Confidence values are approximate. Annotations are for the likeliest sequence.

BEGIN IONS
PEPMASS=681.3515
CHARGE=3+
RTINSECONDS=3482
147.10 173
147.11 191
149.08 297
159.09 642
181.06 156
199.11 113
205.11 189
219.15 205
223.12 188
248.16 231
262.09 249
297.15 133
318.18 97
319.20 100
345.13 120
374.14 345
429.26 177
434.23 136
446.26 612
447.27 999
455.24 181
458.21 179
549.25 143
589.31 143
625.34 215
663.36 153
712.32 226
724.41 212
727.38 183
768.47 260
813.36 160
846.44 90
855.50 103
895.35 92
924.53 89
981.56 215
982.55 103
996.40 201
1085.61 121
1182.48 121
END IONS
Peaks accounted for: 147.11 (y1 +K), 318.18 (y3 +NG), 455.24 (y4 +H), 625.34 (y6 +AV), 724.41 (y7 +V), 924.53 (y9 +SI), 981.56 (y10 +G), 727.38 (y14^2), 262.09 (b2 +NM(ox)), 589.31 (b5 +TII), 345.13 (b3-H2O), 458.21 (b4-H2O), 374.14 (internal PEM(ox))
Top hit: NM(ox)TIIPEM(ox)VGSIVAVHNGK, 99%
Molecular formula: C87H148N24O28S2; Matched intensity: 28%; Bonds covered: 9 of 18

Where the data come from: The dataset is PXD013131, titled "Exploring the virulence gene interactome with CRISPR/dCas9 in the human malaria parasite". In terms of species, the sample is from Plasmodium falciparum 3D7. Conditions of this sample: strain: 3D7. Enzyme used for proteolysis: trypsin. Fragmentation by HCD; spectra measured on Q Exactive HF-X.